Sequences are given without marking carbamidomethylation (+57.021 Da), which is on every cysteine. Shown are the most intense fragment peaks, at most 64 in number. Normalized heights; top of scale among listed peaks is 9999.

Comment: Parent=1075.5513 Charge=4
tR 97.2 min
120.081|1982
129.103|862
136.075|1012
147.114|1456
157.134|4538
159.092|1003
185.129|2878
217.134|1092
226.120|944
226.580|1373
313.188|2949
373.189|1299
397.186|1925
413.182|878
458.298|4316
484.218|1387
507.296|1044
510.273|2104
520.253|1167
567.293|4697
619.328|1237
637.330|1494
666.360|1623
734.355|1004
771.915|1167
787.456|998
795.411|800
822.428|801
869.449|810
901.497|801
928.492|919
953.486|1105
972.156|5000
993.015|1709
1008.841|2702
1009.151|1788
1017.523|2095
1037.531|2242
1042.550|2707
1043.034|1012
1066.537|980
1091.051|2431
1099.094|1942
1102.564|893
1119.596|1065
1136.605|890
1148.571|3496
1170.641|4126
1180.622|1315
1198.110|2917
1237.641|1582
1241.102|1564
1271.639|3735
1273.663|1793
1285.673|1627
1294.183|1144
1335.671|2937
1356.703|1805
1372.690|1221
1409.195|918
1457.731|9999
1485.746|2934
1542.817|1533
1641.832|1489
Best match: not identified

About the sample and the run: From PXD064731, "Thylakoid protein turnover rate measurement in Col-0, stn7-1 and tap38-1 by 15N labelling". Taxon: Arabidopsis thaliana. Sample conditions: strain: Col-0; genotype: wild type; treatment: 15N metabolic labelling. The proteins were cleaved with trypsin. Mass spectrometer Orbitrap Exploris 240, fragmentation HCD.